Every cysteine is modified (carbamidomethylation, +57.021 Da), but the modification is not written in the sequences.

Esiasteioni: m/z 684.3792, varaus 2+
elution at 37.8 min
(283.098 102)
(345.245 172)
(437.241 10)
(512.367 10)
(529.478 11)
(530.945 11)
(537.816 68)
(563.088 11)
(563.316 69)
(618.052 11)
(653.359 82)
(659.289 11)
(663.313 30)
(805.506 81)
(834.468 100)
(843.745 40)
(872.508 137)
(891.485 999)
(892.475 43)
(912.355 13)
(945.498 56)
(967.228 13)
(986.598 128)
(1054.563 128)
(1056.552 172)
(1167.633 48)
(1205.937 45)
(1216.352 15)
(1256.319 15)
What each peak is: y3 at 345.245, y7 at 834.468, y8 at 891.485, y9 at 1054.563, y10 at 1167.633, y8-18(2+) at 437.241
Best hit: SLLYGFVQDVVK - fairly confident, 90%
Modifications: none
Elemental formula: C65H102N14O18
Calculated mass: 1366.7497 Da
Precursor error: -4.2 ppm
Share of listed intensity explained: 55%
Source protein: DUF833-domain-containing protein (PDIGIT_LOCUS13624, A0A9W4UPB5)
Residues: 123-134
Taxon: Periconia digitata
Order not fixed by the main ion series: S1-L2, F6-D9, V10-K12

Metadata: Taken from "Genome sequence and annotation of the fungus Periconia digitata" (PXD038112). Sample organism: Periconia digitata. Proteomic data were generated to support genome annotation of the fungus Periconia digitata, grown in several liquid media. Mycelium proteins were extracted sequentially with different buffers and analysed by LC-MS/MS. Conditions of this sample: strain: Y3 (CNCM I-4278); material: mycelium. The digestion used trypsin. Data acquired on timsTOF Pro.